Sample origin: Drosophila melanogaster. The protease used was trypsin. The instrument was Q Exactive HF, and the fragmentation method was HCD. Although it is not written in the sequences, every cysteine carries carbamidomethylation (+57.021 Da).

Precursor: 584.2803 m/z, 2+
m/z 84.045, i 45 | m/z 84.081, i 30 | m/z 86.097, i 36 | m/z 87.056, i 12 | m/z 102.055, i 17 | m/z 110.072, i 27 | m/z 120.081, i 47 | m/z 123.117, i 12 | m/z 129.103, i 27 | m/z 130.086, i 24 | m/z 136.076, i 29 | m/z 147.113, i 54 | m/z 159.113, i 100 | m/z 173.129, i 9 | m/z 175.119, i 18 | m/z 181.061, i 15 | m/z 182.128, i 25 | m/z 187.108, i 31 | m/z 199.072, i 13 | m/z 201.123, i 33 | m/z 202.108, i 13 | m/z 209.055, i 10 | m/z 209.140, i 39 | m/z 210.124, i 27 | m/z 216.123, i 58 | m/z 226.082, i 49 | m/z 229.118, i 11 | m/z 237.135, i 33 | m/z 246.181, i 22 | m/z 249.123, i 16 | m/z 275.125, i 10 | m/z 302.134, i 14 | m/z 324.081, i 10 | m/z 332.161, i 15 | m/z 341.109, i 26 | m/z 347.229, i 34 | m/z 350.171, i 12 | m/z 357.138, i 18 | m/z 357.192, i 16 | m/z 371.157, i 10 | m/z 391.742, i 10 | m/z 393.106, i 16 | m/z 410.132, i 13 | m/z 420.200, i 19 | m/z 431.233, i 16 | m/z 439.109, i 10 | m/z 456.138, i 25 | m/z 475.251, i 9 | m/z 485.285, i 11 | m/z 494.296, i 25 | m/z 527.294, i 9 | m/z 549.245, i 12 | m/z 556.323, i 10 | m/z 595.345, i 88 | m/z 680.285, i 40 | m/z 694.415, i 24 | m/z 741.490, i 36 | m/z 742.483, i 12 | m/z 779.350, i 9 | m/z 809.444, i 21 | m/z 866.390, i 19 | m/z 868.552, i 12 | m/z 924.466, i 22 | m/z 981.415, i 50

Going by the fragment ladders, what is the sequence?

The 2+ precursor at m/z 584.2803 corresponds to a neutral mass of 1166.546 Da.

Reading from the C-terminal end, the y series starts at water plus a proton (19.018):
y1 147.113: +128.095 = K
y2 246.181: +99.068 = V
y3 347.229: +101.048 = T
y4 494.296: +147.067 = F
y5 595.345: +101.049 = T
y6 694.415: +99.070 = V
y7 809.444: +115.029 = D
y8 924.466: +115.022 = D
Gap between the last y ion and the whole peptide (MH+): 243.09 = maybe D + Q, or E + N, or G + W; order not shown

Combined: [243.09]DDVTFTVK. These steps give only the mass of each gap.

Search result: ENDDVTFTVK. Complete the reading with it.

- EN: calculated 243.086, observed 243.09
Total: 1166.546 Da calculated, 1166.546 Da from the precursor.

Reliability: near certain, 99%
Fragment annotation: 147.113 -> y1, 246.181 -> y2, 347.229 -> y3, 494.296 -> y4, 595.345 -> y5, 694.415 -> y6, 809.444 -> y7, 924.466 -> y8, 129.103 -> y1-H2O, 130.086 -> y1-NH3, 226.082 -> b2-H2O, 341.109 -> b3-H2O, 456.138 -> b4-H2O, 102.055 -> a1, 332.161 -> internal-TFT-H2O, 350.171 -> internal-TFT, 84.045 -> imm E-H2O, 84.081 -> imm K-NH3, 87.056 -> imm N, 120.081 -> imm F